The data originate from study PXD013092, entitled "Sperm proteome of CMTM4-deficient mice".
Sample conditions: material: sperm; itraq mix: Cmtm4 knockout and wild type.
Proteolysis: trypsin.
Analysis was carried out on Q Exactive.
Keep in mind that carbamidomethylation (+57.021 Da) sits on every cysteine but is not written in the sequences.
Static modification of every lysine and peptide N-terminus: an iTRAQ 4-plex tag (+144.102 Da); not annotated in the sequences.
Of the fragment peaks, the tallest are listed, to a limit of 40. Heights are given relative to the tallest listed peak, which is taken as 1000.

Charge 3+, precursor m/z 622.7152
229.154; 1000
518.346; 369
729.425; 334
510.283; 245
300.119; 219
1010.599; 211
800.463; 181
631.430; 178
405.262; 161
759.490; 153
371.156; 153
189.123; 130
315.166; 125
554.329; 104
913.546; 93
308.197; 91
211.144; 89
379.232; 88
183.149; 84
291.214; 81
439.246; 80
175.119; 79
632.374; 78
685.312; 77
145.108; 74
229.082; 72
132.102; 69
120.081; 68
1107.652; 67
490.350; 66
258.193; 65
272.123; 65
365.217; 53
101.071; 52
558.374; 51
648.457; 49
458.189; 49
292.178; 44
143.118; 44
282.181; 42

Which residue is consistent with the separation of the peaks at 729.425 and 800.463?
Gap of 71.038 observed, consistent with residue mass 71.037 for alanine (A).

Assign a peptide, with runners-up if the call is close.
LFLLQPPLAPSGLSLR (confidence 99%)

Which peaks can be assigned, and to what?
y1: 175.119
y6: 632.374
y7: 729.425
y7(2+): 365.217
y8: 800.463
y9: 913.546
y10: 1010.599
y11: 1107.652
y11(2+): 554.329
b1: 258.193
b2: 405.262
b3: 518.346
b4: 631.430
b5: 759.490
a3: 490.350
internal PL-CO: 183.149
internal PL: 211.144
internal PLA: 282.181
internal PPL: 308.197
internal PPLA: 379.232
immonium Q: 101.071
immonium F: 120.081
whole tag: 145.108

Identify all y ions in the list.
y1, y6, y7, y8, y9, y10 and y11.